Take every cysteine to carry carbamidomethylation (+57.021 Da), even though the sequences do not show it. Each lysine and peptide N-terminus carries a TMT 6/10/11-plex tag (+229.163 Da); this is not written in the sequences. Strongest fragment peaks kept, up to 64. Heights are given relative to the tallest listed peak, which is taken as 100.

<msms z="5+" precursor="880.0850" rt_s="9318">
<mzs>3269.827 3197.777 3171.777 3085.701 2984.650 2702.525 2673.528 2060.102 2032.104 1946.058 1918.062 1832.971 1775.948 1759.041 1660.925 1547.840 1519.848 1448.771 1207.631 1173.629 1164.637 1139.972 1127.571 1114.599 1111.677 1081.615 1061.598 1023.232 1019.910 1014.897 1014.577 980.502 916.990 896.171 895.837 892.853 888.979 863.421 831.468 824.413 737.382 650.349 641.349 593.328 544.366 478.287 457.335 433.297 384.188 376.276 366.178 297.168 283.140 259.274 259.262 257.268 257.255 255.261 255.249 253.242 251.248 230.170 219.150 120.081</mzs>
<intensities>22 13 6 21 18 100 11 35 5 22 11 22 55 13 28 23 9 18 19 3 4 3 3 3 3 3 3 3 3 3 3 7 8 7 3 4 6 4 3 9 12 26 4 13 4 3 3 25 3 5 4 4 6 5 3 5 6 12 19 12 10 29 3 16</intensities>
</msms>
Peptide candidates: {"FTYPTRPDIQVLN(deam)GLNVSVKPGQTLAFVGSSGCGK": "95%"}
Elemental formula: C189[13C]12H322N47[15N]3O57S; Precursor mass error: +0.4 ppm; Explained intensity: 78%; Bond coverage: 21 of 34; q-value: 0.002; Measured neutral mass: 4395.389 Da; Order not fixed by the main ion series: F1-T2, P4-D8, I9-Q10, V17-K20, P21-Q23, L25-A26, V28-G29
Peaks accounted for:
| m/z | ion |
|---|---|
| 2702.525 | b20 |
| 1775.948 | b13 |
| 2060.102 | b16 |
| 230.170 | whole tag |
| 1660.925 | b12 |
| 650.349 | y4 |
| 433.297 | y2 |
| 1547.840 | b11 |
| 3269.827 | b26 |
| 1832.971 | b14 |
| 1946.058 | b15 |
| 3085.701 | b24 |
| 1207.631 | b8 |
| 2984.650 | b23 |
| 1448.771 | b10 |
| 120.081 | Imm-F |
| 593.328 | y3 |
| 737.382 | y5 |
| 1918.062 | a15 |
| 824.413 | y6 |
| 1519.848 | a11 |
| 916.990 | b14^2 |
| 980.502 | y8 |
| 3171.777 | y27-18 |
| 283.140 | PGQ internal |
| 2032.104 | a16 |
| 376.276 | y1 |
| 863.421 | y7-18 |
| 641.349 | b3 |
| 297.168 | y3^2 |
| 544.366 | SVK internal |
| 1127.571 | y9 |
| 1114.599 | b18-18^2 |
| 384.188 | PGQT internal |
| 457.335 | VK internal |
| 478.287 | b2 |

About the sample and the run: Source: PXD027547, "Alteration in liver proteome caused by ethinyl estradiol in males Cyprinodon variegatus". Sample organism: Cyprinodon variegatus. Sample conditions: run type: fraction series; material: liver; sex: male; TMT mix: 5 ethinyl estradiol 100 ng/L pools and 5 solvent control (DMSO) pools; time: 7 days exposure. Enzymatic digestion was performed using trypsin. Acquired on LTQ Orbitrap Elite.